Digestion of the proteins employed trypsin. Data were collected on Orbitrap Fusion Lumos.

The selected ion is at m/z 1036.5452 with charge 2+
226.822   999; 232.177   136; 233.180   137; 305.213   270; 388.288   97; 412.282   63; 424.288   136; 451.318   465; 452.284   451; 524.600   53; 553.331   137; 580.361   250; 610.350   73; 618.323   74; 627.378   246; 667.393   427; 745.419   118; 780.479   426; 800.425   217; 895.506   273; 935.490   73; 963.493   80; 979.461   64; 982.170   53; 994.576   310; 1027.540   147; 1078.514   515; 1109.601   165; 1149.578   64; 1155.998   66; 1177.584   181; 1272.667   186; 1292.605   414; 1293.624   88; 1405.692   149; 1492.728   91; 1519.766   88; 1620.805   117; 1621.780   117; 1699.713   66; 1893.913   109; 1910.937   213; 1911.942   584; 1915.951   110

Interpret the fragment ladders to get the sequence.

Charge 2+ and m/z 1036.5452 put the neutral mass of the precursor at 2071.076 Da.

The y series goes from the C-terminus, and its starting value is water plus a proton (19.018):
y1 451.318: +432.300 = K(+304.21)
y2 580.361: +129.043 = E
y3 667.393: +87.032 = S
y4 780.479: +113.086 = L/I
y5 895.506: +115.027 = D
y6 994.576: +99.070 = V
y7 1109.601: +115.025 = D
y8 1272.667: +163.066 = Y
y(n) 1519.766: +247.099 = residues not identified by this step
y(n) 1620.805: +101.039 = T
From the end of the y ladder to the whole peptide (MH+): 451.28 = F with the terminal +304.21

Beginning at a proton (1.007), read the b ions from the N-terminus:
b1 452.284: +451.277 = F with the terminal +304.21
b2 553.331: +101.047 = T
b3 610.350: +57.019 = G
b4 800.425: +190.075 = W(+3.99)
b5 963.493: +163.068 = Y
b6 1078.514: +115.021 = D
b7 1177.584: +99.070 = V
b8 1292.605: +115.021 = D
b9 1405.692: +113.087 = L/I
b10 1492.728: +87.036 = S
b11 1621.780: +129.052 = E
Delta mass, final b ion to full peptide (MH+ minus water): 432.29 = K(+304.21)

With a calculated mass of 2071.076 Da, [TMTpro]-FTGW[Trp->Kynurenin]YDVDLSEK[TMTpro] is the matched peptide. The steps do not tell L from I, so the letters chosen there are not shown by the ladders.

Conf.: fairly confident
Annotated peaks: cleaved tag 305.213, a1+ 424.288, y1+ 451.318, b1+ 452.284, b2+ 553.331, y2+ 580.361, b3+ 610.350, y3+ 667.393, y4+ 780.479, b4+ 800.425, y5+ 895.506, a5+ 935.490, b5+ 963.493, y6+ 994.576, parent-H2O++ 1027.540, b6+ 1078.514, y7+ 1109.601, b7+ 1177.584, y8+ 1272.667, b8+ 1292.605, b9+ 1405.692, b10+ 1492.728, y10+ 1519.766, y11+ 1620.805, b11+ 1621.780